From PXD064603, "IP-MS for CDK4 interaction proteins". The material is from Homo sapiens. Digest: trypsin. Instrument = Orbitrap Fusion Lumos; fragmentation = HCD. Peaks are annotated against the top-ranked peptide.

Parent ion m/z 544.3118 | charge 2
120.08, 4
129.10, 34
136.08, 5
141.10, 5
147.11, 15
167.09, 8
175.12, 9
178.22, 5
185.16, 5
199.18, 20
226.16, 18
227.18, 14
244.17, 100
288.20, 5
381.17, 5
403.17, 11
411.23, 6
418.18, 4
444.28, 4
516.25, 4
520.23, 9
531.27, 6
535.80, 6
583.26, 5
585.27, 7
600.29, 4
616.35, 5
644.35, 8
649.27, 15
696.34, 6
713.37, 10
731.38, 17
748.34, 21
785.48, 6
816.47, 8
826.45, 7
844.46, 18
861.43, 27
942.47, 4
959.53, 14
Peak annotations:
147.11 → y1 +K
244.17 → y2 +P
444.28 → y4 +SI
785.48 → y7 +DLI
959.53 → y8 +C[Propionamide]
418.18 → b3 +KC[Propionamide]D
644.35 → b5 +LI
731.38 → b6 +S
844.46 → b7 +I
129.10 → y1-H2O
226.16 → y2-H2O
713.37 → b6-H2O
826.45 → b7-H2O
616.35 → a5
816.47 → a7
535.80 → parent-NH3(2+)
199.18 → int. LI-CO
227.18 → int. LI
403.17 → int. C[Propionamide]DL
516.25 → int. C[Propionamide]DLI
Interpretation: KC[Propionamide]DLISIPK
P(correct): 0.90
Modified residues: propionamide on C2; Molecular formula: C48H86N12O14S; Calculated mass: 1086.6107 Da; Matched intensity: 67%; Bond coverage: 7 of 8; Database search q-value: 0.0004; Protein match: Coronin-1C (CORO1C, Q9ULV4); Species: Homo sapiens; Measured neutral mass: 1086.609 Da